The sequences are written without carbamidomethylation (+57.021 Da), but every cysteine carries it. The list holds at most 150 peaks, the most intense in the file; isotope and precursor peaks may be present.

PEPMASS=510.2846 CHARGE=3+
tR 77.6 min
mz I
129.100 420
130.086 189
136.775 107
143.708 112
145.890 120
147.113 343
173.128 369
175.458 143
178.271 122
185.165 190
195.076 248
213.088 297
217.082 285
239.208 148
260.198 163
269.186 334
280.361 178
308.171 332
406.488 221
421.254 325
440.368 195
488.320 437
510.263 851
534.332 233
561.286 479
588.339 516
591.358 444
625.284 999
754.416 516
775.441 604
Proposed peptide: VAHLLGLSITEM(ox)TK
Probability correct: 90%
Chemical formula: C67H117N17O21S | Mass error: -0.7 ppm | Intensity explained: 34% | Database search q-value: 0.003 | Measured neutral mass: 1527.832 Da
Labelled peaks: 130.086 -> y1-NH3; 147.113 -> y1; 308.171 -> b3; 421.254 -> b4; 534.332 -> b5; 561.286 -> y5-CH4SO; 591.358 -> b6; 625.284 -> y5

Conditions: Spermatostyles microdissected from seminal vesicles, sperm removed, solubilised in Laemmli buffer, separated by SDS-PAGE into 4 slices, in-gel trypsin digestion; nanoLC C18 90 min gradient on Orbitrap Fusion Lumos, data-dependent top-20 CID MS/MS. Sample conditions: organism: Lepyronia quadrangularis; material: spermatostyles (pooled from several males); extract: SDS-PAGE gel slice, in-gel tryptic digest; fraction: gel slice 1. Proteins were proteolysed with trypsin. The peptides were measured on Orbitrap Fusion Lumos.